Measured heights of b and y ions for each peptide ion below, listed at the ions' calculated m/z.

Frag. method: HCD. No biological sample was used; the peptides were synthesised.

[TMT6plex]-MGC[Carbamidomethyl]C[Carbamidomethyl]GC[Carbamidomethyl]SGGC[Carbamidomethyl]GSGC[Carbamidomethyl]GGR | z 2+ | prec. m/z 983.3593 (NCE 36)
175.119 23 y1
361.211 70 b1
418.232 21 b2
506.214 16 y5
578.263 35 b3
650.267 29 y7
738.293 33 b4
795.315 26 b5
810.298 13 y8
867.320 27 y9
924.341 43 y10
955.346 65 b6
1011.373 41 y11
1042.378 36 b7
1099.399 41 b8
1156.421 42 b9
1228.425 60 y13
1316.451 35 b10
1373.473 25 b11
1388.456 30 y14
1460.505 23 b12
1517.526 24 b13
1548.486 35 y15
1605.508 100 y16
1791.600 31 b16

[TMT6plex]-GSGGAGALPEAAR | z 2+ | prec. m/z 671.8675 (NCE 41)
175.119 51 y1
246.156 4 y2
287.192 12 b1
317.193 36 y3
374.224 9 b2
431.245 6 b3
446.236 1 y4
488.267 11 b4
543.289 29 y5
559.304 12 b5
616.325 38 b6
656.373 7 y6
687.362 100 b7
727.410 4 y7
784.431 9 y8
800.446 61 b8
855.468 4 y9
912.490 6 y10
969.511 11 y11
1026.542 11 b10
1056.543 12 y12
1097.579 5 b11

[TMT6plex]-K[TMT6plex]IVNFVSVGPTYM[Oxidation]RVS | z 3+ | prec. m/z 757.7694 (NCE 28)
294.218 7 b1^2+
350.760 8 b2^2+
400.294 28 b3^2+
435.213 17 y7^2+
457.315 23 b4^2+
463.724 15 y8^2+
530.850 53 b5^2+
580.384 100 b6^2+
623.900 70 b7^2+
673.434 38 b8^2+
701.945 85 b9^2+
869.419 25 y7
926.440 44 y8
1112.541 28 y10
1211.609 6 y11

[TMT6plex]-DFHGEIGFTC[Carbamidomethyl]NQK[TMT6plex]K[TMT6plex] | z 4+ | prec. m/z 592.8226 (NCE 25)
315.166 14 b3^2+
343.677 14 b4^2+
345.197 14 b1
408.198 79 b5^2+
464.740 43 b6^2+
488.321 7 y4^2+
493.251 29 b7^2+
568.337 21 y5^2+
618.860 29 y6^2+
629.324 7 b3
675.364 14 y13^3+
692.395 21 y7^2+
720.905 100 y8^2+
777.447 36 y9^2+
841.969 7 y10^2+
870.479 21 y11^2+

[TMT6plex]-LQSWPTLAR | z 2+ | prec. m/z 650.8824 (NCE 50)
175.119 100 y1
246.156 11 y2
343.254 57 b1
359.240 6 y3
460.288 3 y4
471.313 70 b2
557.341 17 y5
558.345 71 b3
743.420 4 y6
744.424 16 b4
830.452 3 y7
942.525 2 b6